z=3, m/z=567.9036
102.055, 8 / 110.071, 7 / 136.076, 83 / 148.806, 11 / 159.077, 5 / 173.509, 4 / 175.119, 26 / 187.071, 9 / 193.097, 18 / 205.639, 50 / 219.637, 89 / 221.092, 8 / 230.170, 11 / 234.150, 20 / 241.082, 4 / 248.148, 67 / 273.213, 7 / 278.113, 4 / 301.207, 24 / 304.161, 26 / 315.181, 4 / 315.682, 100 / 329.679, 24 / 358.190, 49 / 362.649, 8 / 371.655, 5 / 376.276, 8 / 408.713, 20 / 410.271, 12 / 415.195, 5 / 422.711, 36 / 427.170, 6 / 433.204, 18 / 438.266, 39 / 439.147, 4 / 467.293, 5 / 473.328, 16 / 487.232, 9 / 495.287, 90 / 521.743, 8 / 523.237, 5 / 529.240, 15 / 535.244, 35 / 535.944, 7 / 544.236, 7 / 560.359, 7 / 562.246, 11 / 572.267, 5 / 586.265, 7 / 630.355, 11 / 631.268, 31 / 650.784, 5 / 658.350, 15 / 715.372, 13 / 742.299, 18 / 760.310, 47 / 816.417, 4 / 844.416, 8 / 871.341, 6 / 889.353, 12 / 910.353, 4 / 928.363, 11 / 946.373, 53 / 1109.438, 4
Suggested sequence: (tmt)-AHGYGEES(ph)EEER - confident
Modifications: a TMT 6/10/11-plex tag on the N-terminus and phosphorylation on S8 | Molecular formula: C64[13C]4H102N18[15N]O30P | Calculated monoisotopic mass: 1700.6882 Da | Backbone bonds with an ion: 11 of 11 | From protein: Secretogranin-1 (CHGB, P05060) | Location: 398-409 | Cleavage: one end was not made by the enzyme | Order not shown by the fragments: none
Matched peaks:
- b3, 495.287
- b2++, 219.637
- Y immonium, 136.076
- b3++, 248.148
- y8-H3PO4, 946.373
- b5++, 358.190
- y6-H3PO4, 760.310
- b2, 438.266
- b6++, 422.711
- parent-H3PO4+++, 535.244
- y5-H3PO4, 631.268
- y1, 175.119
- y2, 304.161
- b4++, 329.679
- b1, 301.207
- y3, 433.204
- int(GY-CO), 193.097
- b4, 658.350
- b5, 715.372
- y7-H3PO4, 889.353
- a2, 410.271
- y4, 562.246
- cleaved tag, 230.170
- a4, 630.355
- b7++, 487.232
- int(GE), 187.071
- b8-H3PO4++, 521.743
- int(GY), 221.092
- b6, 844.416
- E immonium, 102.055
- H immonium, 110.071
- b9-H3PO4++, 586.265
- y4-H2O, 544.236
- a1, 273.213
- b10-H3PO4++, 650.784
- int(GE-CO), 159.077
- a3, 467.293
- y3-H2O, 415.195
- a6, 816.417
- int(GYG), 278.113
- y9-H3PO4, 1109.438

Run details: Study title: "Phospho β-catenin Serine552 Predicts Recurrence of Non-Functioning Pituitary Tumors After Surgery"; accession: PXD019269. Species of origin: Homo sapiens. Sample conditions: material: pituitary tumour tissue; clinical group: non-functioning pituitary tumour; extract: TiO2 phosphopeptide enrichment; tmt channels: non-invasive/non-recurrent (126), invasive (127, 129), recurrent (130); fraction: bRPLC fraction 11. Proteins were subjected to digestion with trypsin. The spectra come from LTQ Orbitrap, and fragmentation was by HCD.